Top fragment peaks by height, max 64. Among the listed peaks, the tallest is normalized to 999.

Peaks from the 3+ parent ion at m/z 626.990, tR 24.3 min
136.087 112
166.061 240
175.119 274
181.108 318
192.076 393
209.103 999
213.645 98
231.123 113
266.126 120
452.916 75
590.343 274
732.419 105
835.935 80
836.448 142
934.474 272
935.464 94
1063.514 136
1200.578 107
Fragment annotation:
175.12 → y1+
590.34 → y4+
732.42 → y6+
934.47 → y8+
1063.51 → y9+
1200.58 → y10+
835.94 → y15++
209.10 → b2+
266.13 → b3+
181.11 → a2+
Peptide call: AHGVSVKHESDAAWTKR
Confidence: confident
Elemental formula: C81H127N27O25
Calculated mass: 1877.9496 Da
Explained intensity: 68%
Cleavages seen: 8 of 16
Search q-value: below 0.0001
Order taken from the database: A1-H2, V4-K7, S10-D11, W14-K16

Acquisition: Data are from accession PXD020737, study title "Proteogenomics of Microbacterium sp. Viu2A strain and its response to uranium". Sample species: Microbacterium sp. Sample conditions: strain: Viu2A. The protease here was trypsin. The spectra were recorded on Q Exactive HF.